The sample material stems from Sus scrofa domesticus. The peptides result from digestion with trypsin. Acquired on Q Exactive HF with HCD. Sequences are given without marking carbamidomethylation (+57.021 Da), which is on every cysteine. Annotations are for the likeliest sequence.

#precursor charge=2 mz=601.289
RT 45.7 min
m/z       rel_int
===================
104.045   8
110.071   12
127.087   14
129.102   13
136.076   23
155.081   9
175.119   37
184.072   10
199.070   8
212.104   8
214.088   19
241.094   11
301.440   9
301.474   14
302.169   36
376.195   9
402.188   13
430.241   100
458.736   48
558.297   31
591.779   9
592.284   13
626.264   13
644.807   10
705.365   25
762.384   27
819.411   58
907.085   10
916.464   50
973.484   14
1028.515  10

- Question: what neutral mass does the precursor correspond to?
  The neutral mass is 1200.563 Da, from (m/z − 1.00728) × 2.

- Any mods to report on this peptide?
  No, none.

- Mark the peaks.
  - 127.087: internal-GP-CO
- 155.081: internal-GP
- 175.119: y1
- 212.104: internal-GGP
- 430.241: y4
- 458.736: y9(2+)
- 558.297: y5
- 592.284: precursor-H2O(2+)
- 626.264: b9-H2O
- 705.365: y6
- 762.384: y7
- 819.411: y8
- 916.464: y9
- 973.484: y10

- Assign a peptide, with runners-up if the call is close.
  GGGGGPGGFQPASR
Chance of being right: 0.99

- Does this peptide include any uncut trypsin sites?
  No site was missed.

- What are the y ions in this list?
  y1, y4, y5, y6, y7, y8, y9 and y10.

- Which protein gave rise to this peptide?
  Purine rich element binding protein B (A0A8D1J0V2), residues 14 to 27; number of other genes with the same peptide: 2.